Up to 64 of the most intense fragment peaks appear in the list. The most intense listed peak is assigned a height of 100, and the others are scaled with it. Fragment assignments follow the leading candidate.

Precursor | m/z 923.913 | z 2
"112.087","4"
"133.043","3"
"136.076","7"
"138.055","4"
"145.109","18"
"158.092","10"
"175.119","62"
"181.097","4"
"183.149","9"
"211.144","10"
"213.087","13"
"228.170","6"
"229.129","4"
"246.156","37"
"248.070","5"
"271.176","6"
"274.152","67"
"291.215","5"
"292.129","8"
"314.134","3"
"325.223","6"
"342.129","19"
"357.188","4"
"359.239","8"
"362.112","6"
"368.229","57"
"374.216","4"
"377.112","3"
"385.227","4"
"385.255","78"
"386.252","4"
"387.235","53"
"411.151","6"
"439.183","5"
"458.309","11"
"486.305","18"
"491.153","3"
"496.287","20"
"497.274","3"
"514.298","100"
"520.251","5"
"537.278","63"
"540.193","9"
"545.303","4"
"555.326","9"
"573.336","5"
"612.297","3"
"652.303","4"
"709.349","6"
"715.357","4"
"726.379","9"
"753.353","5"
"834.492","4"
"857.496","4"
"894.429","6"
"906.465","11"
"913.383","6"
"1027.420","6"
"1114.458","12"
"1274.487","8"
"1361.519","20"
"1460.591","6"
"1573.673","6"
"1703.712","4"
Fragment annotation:
m/z 175.119: y1 +R
m/z 246.156: y2 +A
m/z 374.216: y3 +Q
m/z 537.278: y4 +Y
m/z 652.303: y5 +D
m/z 753.353: y6 +T
m/z 913.383: y7 +C[+57.0215]
m/z 1027.420: y8 +N
m/z 1114.458: y9 +S
m/z 1274.487: y10 +C[+57.0215]
m/z 1361.519: y11 +S
m/z 1460.591: y12 +V
m/z 1573.673: y13 +L
m/z 274.152: b1 +[+144.1021]-E
m/z 387.235: b2 +L
m/z 486.305: b3 +V
m/z 573.336: b4 +S
m/z 158.092: y1-NH3
m/z 229.129: y2-NH3
m/z 357.188: y3-NH3
m/z 520.251: y4-NH3
m/z 555.326: b4-H2O
m/z 715.357: b5-H2O
m/z 359.239: a2
m/z 458.309: a3
m/z 248.070: int(SC[+57.0215])
m/z 292.129: int(YQ)
m/z 362.112: int(C[+57.0215]SN)
m/z 377.112: int(C[+57.0215]TD)
m/z 491.153: int(NC[+57.0215]TD)
m/z 112.087: imm R-NH3
m/z 133.043: imm C(cam)
m/z 136.076: imm Y
m/z 145.109: cleaved tag
Putative peptide: [+144.1021]-ELVSC[+57.0215]SNC[+57.0215]TDYQAR
How sure: confident
Backbone bonds with an ion: 13 of 13 | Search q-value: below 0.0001 | Protein match: Serine--tRNA ligase, cytoplasmic (Sars1, P26638) | Species: Mus musculus | Order not shown by the fragments: none

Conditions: In terms of species, the sample is from Mus musculus. Protease used: trypsin. Instrument = Q Exactive.